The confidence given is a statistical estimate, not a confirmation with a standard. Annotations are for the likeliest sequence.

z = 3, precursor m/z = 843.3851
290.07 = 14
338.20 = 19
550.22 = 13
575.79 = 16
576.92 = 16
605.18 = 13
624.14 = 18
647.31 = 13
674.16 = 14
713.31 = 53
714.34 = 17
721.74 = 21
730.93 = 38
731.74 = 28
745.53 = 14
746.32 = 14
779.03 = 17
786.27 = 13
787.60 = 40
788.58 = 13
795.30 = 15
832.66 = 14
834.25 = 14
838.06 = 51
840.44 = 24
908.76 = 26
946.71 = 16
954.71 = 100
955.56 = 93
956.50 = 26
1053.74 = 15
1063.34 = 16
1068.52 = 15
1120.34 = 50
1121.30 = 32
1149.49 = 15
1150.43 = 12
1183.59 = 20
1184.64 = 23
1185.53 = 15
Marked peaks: 338.20 = y2 +YR | 550.22 = y4 +PD | 713.31 = y5 +Y | 1068.52 = y8 +LLE | 1183.59 = y9 +D | 832.66 = y13++ | 954.71 = y15++ +PF | 1120.34 = y18++ +DSE | 1184.64 = y19++ +E | 290.07 = b2 +C(+57.02)E | 1149.49 = b9 | 624.14 = b10++ +P | 730.93 = b12++ +VD | 787.60 = b13++ +L | 908.76 = b15++ +LE | 745.53 = y12-H2O++ | 1053.74 = y17-H2O++ | 714.34 = y5 iso1 | 1150.43 = b9 iso1
Sequences that fit:
1. C(+57.02)EDSEPFRQPVDLLEYPDYR - 99%
Theoretical neutral mass: 2527.1326 Da; Intensity explained: 52%; Backbone bonds with an ion: 12 of 19; Source protein: PH-interacting protein (PHIP, Q8WWQ0); Residues: 1335-1354; Organism: Homo sapiens; Observed mass: 2527.133 Da; Cleavage: one end was not made by the enzyme

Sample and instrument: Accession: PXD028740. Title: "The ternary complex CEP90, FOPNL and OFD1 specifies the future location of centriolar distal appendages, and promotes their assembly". The sample was taken from Homo sapiens. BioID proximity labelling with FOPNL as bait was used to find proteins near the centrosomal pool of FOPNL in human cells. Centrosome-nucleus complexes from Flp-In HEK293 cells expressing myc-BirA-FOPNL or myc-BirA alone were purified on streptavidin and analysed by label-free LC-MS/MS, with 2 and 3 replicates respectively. The sample: strain: HEK293 Flp-In T-REx; material: centrosome-nucleus complexes; extract: streptavidin pull-down (BioID). Protein digestion was performed with trypsin. Acquisition details: instrument Orbitrap Fusion, fragmentation CID. Fragment m/z values are accurate only to about 0.5.